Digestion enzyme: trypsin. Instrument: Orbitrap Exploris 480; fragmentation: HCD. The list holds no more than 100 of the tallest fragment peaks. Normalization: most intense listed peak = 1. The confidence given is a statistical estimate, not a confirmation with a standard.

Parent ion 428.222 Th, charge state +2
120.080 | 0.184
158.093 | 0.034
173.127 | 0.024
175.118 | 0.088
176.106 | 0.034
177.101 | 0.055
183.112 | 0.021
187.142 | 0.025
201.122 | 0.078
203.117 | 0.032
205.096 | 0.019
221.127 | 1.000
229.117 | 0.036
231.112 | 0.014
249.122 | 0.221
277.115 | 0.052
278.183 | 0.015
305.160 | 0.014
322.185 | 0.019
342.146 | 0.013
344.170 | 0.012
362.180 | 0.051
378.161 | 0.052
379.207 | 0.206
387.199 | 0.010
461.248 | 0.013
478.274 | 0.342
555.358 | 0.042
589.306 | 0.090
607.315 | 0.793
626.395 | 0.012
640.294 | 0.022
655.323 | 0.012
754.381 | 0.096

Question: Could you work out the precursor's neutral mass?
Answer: It comes to 854.429 Da, via (m/z − 1.00728) × 2.

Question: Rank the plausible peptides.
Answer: TFEVGFR (prob. 99%)

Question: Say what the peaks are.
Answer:
175.118	y1
322.185	y2
379.207	y3
478.274	y4
607.315	y5
754.381	y6
249.122	b2
378.161	b3
158.093	y1-NH3
305.160	y2-NH3
362.180	y3-NH3
461.248	y4-NH3
589.306	y5-H2O
231.112	b2-H2O
221.127	a2
177.101	internal GF-CO
201.122	internal EV-CO
205.096	internal GF
229.117	internal EV
277.115	internal FE
120.080	F immonium

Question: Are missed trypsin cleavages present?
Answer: No site was missed.

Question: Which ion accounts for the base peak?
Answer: For m/z 221.127, the assignment is a2: the first 2 residues (TF), charge 1+, minus CO.

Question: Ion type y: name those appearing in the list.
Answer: y1, y2, y3, y4, y5 and y6.

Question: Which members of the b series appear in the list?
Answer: b2 and b3.